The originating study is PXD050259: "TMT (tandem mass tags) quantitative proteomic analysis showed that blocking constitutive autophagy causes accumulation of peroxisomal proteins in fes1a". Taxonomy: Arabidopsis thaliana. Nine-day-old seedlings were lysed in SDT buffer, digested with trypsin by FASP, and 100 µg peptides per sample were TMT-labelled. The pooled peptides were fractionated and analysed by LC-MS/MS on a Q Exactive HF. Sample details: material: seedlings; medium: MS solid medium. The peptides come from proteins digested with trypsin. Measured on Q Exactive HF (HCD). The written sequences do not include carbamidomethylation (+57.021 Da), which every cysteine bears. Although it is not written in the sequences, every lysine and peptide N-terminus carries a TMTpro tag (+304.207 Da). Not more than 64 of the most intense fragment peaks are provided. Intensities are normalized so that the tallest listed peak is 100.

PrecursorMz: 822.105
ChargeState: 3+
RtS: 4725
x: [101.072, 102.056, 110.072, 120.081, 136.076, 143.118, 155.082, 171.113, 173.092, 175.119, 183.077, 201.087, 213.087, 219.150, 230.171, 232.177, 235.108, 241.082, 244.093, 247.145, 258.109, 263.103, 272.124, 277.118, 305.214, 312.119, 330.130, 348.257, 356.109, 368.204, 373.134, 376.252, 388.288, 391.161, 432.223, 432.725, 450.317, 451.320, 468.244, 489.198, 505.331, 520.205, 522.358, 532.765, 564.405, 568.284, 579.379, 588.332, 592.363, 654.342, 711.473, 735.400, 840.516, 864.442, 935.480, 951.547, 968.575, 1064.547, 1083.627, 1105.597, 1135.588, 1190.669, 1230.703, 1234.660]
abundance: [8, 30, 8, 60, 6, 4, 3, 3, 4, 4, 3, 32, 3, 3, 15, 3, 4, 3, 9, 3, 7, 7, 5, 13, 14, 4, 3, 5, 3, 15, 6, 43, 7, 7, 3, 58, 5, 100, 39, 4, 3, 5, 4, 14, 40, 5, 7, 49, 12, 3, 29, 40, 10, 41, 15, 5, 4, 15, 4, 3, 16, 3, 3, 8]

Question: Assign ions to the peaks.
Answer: y1 (451.320), y2 (564.405), y3 (711.473), y4 (840.516), y5 (968.575), b1 (376.252), b3 (588.332), b4 (735.400), b5 (864.442), b6 (935.480), y5-NH3 (951.547), a1 (348.257), int AV-CO (143.118), int AV (171.113), int EA-CO (173.092), int EA-H2O (183.077), int EA (201.087), int PD (213.087), int VF-CO (219.150), int DF-CO (235.108), int DQ (244.093), int VF (247.145), int QE (258.109), int DF (263.103), int AEA (272.124), int FE (277.118), int EAE-H2O (312.119), int EAE (330.130), int DQE (373.134), int FDQ (391.161), int PDFE (489.198), int FDQE (520.205), Imm-Q (101.072), Imm-E (102.056), Imm-F (120.081), cleaved tag (305.214)

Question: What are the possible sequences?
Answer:
- APDFEAEAVFDQEFIK (99%)

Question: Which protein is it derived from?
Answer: 2-Cys peroxiredoxin BAS1, chloroplastic (BAS1, Q96291), residues 79 to 94 (other genes whose proteins hold it: 5).

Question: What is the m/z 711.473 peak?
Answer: m/z: 711.473 | Ion: y3 | Description: the last 3 residues (FIK), charge 1+